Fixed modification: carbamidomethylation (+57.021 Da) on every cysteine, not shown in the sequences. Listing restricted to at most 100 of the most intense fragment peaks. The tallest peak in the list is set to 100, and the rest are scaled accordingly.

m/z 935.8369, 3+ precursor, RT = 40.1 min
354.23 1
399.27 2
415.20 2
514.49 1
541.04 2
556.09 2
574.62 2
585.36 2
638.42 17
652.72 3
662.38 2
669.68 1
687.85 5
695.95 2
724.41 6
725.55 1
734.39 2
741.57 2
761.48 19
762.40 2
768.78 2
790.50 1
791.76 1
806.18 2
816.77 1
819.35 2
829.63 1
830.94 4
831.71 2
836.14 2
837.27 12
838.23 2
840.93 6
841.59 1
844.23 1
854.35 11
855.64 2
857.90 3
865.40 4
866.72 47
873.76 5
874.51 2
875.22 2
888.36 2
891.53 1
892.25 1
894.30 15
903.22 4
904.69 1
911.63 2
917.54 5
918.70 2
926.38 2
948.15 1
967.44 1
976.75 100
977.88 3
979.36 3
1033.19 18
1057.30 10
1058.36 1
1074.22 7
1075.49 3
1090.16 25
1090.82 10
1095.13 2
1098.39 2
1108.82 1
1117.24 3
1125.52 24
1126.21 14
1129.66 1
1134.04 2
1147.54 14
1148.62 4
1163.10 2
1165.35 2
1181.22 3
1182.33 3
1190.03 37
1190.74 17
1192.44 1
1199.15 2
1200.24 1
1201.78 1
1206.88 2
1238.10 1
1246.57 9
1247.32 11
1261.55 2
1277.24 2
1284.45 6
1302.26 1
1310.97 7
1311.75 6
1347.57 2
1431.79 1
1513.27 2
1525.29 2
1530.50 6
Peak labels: 865.40 y9, 979.36 y10, 1147.54 y12, 638.42 y13++, 687.85 y14++, 761.48 y15++, 866.72 y17++, 976.75 y19++, 1090.16 y21++, 1125.52 y22++, 1190.03 y23++, 1246.57 y24++, 1310.97 y25++, 854.35 b8, 1074.22 b10, 1284.45 b12, 1530.50 b14, 837.27 b8-NH3, 894.30 b9-NH3, 1057.30 b10-NH3, 1033.19 y20++ or y11-NH3, 838.23 b8-NH3 M+1, 1058.36 b10-NH3 M+1, 1148.62 y12 M+1
Candidate: IAEIEANLGYPIFVKPANMGSSVGISK [near certain]
Monoisotopic mass: 2804.4783 Da
Precursor mass error: +3.8 ppm
Explained intensity: 66%
Bonds covered: 13 of 26
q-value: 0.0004
Protein's organism: Acetobacterium wieringae
Neutral mass: 2804.489 Da

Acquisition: The study's record names Acetobacterium wieringae and Anaerotignum neopropionicum DSM 3847. The sample: strain: Acetobacterium wieringae strain JM + Anaerotignum neopropionicum DSM 3847; material: cell pellet; treatment: carbon monoxide with 20 mM acetate; medium: basal medium with 1 mM formate, 0.1 g/L yeast extract, 20 mM acetate, CO/N2/CO2 (50:30:20) headspace; time: day 4; extract: SDS lysate, in-gel trypsin digest; fraction: gel slice 2. Proteolysis: trypsin. The instrument was LTQ Orbitrap, and the fragmentation method was CID. Fragment tolerance: 0.5 m/z.